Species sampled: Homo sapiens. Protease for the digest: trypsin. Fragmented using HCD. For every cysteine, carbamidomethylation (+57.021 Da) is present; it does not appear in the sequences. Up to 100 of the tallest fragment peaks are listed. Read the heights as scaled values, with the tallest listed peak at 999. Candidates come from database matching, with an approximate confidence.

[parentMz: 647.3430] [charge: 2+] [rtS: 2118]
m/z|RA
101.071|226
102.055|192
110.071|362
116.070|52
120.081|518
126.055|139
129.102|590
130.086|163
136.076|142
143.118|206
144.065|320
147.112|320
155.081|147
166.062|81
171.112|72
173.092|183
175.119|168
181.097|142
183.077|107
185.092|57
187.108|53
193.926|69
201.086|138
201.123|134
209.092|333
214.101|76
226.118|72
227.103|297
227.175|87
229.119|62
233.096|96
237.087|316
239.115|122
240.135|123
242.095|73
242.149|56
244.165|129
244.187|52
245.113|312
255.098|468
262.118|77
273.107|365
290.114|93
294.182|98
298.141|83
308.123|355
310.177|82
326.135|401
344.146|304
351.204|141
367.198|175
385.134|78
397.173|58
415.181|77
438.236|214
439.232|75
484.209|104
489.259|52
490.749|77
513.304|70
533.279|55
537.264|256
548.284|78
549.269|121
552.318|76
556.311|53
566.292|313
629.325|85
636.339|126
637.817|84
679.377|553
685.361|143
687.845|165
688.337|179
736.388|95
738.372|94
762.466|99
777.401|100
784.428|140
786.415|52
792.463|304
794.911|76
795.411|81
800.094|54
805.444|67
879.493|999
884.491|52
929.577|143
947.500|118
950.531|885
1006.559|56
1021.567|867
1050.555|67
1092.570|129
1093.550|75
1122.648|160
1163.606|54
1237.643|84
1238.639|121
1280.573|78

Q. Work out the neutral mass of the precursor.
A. Using (m/z − 1.00728) × 2, the mass is 1292.671 Da.

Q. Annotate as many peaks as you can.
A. 147.112 -> y1 | 310.177 -> y2 | 367.198 -> y3 | 438.236 -> y4 | 566.292 -> y5 | 679.377 -> y6 | 792.463 -> y7 | 879.493 -> y8 | 950.531 -> y9 | 1021.567 -> y10 | 273.107 -> b2 | 344.146 -> b3 | 415.181 -> b4 | 129.102 -> y1-H2O | 130.086 -> y1-NH3 | 549.269 -> y5-NH3 | 255.098 -> b2-H2O | 326.135 -> b3-H2O | 397.173 -> b4-H2O | 484.209 -> b5-H2O | 144.065 -> a1 | 245.113 -> a2 | 155.081 -> int(TA-H2O) | 173.092 -> int(TA) | 201.123 -> int(SL) | 227.175 -> int(LL) | 242.149 -> int(LQ) | 101.071 -> imm. Q | 102.055 -> imm. E | 136.076 -> imm. Y

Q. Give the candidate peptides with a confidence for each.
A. (ac)-ETAASLLQAGYK (confidence 90%)